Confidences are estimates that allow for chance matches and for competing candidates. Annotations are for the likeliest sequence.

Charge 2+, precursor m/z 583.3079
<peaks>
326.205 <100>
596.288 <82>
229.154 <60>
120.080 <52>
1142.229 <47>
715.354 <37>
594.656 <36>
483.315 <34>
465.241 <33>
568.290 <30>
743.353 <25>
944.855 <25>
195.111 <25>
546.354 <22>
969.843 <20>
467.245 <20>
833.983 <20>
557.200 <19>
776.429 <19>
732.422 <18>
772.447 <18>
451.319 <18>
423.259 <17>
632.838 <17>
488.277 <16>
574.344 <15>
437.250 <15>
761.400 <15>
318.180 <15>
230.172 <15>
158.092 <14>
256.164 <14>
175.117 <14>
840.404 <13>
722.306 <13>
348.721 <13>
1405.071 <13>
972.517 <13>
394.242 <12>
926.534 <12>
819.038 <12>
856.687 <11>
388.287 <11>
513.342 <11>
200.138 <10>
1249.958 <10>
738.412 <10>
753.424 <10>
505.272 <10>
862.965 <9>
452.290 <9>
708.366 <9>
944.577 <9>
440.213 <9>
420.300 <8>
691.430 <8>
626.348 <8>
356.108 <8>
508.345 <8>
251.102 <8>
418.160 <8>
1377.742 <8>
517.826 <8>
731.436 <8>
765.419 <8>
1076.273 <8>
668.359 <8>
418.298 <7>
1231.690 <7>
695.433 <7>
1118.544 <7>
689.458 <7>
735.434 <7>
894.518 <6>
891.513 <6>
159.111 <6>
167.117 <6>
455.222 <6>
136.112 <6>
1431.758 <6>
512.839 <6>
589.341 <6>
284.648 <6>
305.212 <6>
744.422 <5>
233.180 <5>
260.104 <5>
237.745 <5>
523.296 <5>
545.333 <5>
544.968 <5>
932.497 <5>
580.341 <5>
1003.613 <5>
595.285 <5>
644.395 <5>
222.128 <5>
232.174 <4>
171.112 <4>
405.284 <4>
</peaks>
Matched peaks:
326.205,y3
596.288,b2
229.154,y2
120.080,imm(F)
715.354,a3
465.241,b1
568.290,a2
743.353,b3
423.259,y4
437.250,a1
840.404,b4
305.212,whole tag
Sequences that fit:
1. (+304.21)-C(+57.02)MFPPPL | probable, 95%
Modified residues: a TMTpro tag on the N-terminus and carbamidomethylation on C1
Molecular formula: C48[13C]7H85N9[15N]2O12S2
Calculated monoisotopic mass: 1164.5996 Da
Matched intensity: 33%
Backbone bonds with an ion: 5 of 6
Species: Homo sapiens
Observed mass: 1164.601 Da
Residues the ladder does not order: P6-L7

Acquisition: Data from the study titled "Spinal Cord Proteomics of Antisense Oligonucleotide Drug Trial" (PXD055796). Sample from Homo sapiens. Sample details: run type: fraction series; material: spinal cord tissue; extract: high-pH reversed-phase peptide fraction; fraction: 05. Proteins were proteolysed with trypsin. How were the spectra acquired? On Orbitrap Astral, using HCD.